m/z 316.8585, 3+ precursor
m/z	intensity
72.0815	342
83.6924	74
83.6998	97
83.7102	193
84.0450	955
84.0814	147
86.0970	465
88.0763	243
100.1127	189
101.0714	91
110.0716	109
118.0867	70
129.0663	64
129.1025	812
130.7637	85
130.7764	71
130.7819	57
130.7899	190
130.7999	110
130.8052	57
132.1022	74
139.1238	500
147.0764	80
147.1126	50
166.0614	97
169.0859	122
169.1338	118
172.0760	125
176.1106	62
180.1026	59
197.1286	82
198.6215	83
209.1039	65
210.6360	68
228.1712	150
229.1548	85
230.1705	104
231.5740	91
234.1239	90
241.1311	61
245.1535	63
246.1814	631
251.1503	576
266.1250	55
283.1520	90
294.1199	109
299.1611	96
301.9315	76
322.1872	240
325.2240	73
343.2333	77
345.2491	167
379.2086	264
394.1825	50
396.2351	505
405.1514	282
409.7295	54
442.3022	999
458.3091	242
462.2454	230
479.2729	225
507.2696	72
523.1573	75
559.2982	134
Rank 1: IHAGQPVKV
Estimated probability: 0.99
Runners-up: none found
Molecular formula: C43H73N13O11
Bond coverage: 7 of 8
Precursor neutral mass: 947.554 Da
Peaks accounted for: 442.3022 y4; 84.0450 Q-NH3 immonium; 246.1814 y2; 251.1503 b2; 86.0970 L/I immonium; 72.0815 V immonium; 379.2086 b4; 322.1872 b3; 479.2729 a5; 345.2491 y3; 228.1712 y2-H2O; 84.0814 K-NH3 immonium; 110.0716 H immonium; 101.0714 Q immonium; 229.1548 y2-NH3; 325.2240 internal PVK; 507.2696 b5; 118.0867 y1; 266.1250 internal HAG; 409.7295 y8-NH3²⁺; 394.1825 internal HAGQ

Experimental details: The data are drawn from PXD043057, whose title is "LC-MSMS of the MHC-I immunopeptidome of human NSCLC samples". Source species: Homo sapiens. Experimental condition: material: lung tumor tissue; clinical group: non-small cell lung carcinoma; extract: MHC class I immunoprecipitation (W6/32), eluted peptides. Undigested sample; no protease applied. The mass spectrometer was orbitrap.